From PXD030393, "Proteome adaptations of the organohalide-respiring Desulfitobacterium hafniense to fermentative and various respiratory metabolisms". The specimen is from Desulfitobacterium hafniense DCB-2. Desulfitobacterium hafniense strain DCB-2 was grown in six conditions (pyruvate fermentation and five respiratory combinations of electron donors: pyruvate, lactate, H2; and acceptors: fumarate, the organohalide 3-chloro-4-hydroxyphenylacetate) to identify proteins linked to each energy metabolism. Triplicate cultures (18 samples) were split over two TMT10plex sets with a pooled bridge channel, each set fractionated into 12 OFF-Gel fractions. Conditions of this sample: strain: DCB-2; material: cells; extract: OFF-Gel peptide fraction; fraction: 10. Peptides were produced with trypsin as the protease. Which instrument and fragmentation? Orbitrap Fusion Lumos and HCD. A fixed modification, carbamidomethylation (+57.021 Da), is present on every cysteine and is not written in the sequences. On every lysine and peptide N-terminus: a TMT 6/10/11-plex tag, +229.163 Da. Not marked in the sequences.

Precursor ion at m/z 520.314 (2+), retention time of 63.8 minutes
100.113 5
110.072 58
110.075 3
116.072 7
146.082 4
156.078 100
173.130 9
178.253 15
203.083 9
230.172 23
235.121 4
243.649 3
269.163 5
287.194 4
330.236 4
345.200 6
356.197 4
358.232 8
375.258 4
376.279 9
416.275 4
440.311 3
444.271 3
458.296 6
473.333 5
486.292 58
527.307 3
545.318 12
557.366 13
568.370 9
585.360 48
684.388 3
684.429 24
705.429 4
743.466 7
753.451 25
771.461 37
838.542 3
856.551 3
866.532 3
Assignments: 110.072 -> imm(H), 156.078 -> y1+, 230.172 -> intact tag, 269.163 -> y2+, 287.194 -> b1+, 330.236 -> a2+, 356.197 -> y3+, 358.232 -> b2+, 458.296 -> a3+, 486.292 -> b3+, 557.366 -> a4+, 585.360 -> b4+, 684.429 -> b5+, 743.466 -> a6+, 753.451 -> b6-H2O+, 771.461 -> b6+, 866.532 -> b7-H2O+
Peptide candidates:
* GAQVVSIH, very strong
PTMs: only the fixed ones
Elemental formula: C43[13C]4H79N12[15N]O13
Calculated mass: 1038.6025 Da
Bond coverage: 7 of 7
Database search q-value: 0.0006
Protein's organism: Desulfitobacterium hafniense
Residues whose order the peaks leave open: none